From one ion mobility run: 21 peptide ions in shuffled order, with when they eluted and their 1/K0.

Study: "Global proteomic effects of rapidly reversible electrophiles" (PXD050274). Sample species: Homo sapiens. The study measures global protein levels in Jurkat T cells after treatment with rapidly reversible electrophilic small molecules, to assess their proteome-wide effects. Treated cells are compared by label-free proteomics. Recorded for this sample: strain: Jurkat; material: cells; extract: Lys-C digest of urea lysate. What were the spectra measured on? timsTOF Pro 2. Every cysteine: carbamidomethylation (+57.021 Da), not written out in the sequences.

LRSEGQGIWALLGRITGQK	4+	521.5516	44.0	0.842
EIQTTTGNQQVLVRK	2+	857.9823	20.7	1.097
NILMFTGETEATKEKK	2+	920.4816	27.6	1.174
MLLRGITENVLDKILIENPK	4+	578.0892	43.6	0.832
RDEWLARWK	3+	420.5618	27.1	0.731
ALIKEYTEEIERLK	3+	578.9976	32.4	0.875
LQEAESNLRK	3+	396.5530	15.1	0.714
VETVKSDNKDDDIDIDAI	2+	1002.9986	30.1	1.168
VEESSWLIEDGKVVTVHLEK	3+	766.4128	35.1	1.044
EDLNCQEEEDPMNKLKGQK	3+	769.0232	23.6	0.902
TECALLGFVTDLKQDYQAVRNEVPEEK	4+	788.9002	46.3	0.999
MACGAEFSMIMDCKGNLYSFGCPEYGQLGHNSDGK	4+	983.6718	39.9	1.008
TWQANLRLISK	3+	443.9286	30.9	0.744
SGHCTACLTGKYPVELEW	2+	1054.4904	36.3	1.198
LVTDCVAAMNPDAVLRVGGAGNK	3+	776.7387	36.3	0.938
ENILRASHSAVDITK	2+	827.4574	23.7	1.073
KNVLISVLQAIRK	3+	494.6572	38.4	0.793
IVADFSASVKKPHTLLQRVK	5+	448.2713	25.6	0.821
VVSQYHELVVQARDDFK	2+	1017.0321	29.4	1.216
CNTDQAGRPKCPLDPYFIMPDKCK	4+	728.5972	30.2	0.992
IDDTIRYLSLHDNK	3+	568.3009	27.9	0.847